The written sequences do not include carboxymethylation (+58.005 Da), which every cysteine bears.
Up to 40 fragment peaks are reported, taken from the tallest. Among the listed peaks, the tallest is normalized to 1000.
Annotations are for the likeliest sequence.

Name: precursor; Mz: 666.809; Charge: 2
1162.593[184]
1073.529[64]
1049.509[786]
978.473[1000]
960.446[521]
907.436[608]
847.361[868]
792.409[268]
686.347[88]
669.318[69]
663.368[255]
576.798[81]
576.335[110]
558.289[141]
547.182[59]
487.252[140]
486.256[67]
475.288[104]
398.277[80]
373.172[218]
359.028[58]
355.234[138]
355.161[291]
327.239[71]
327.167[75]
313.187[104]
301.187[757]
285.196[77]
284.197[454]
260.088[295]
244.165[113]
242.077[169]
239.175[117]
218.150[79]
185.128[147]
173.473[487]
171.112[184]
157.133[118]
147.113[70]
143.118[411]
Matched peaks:
  147.113 y1
  301.187 y3
  487.252 y5
  558.289 y6
  686.347 y7
  847.361 y8
  960.446 y9
  1073.529 y10
  260.088 b3
  373.172 b4
  486.256 b5
  669.318 y7-NH3
  242.077 b3-H2O
  355.161 b4-H2O
Possible sequences:
1. DGSLICQAGEPGK - 99%
Modifications: only the fixed ones
Backbone bonds with an ion: 8 of 12
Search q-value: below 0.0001
Precursor neutral mass: 1331.603 Da
Order not fixed by the main ion series: D1-S3, G9-E10, P11-G12
Probably mixed in: GILAADESTGSIAK [z=2] - b2 171.112, y2 218.150, b3 284.197, b4 355.234, y5 475.288, y6 576.335, y7 663.368, y8 792.409, y9 907.436, y10 978.473, y11 1049.509, y12 1162.593

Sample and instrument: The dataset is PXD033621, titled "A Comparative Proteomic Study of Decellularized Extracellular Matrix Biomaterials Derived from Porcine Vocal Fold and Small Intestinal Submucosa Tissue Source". The origin of the sample is Sus scrofa. Sample conditions: material: vocal fold; treatment: decellularized. Digestion enzyme: trypsin. Spectra from Orbitrap Fusion.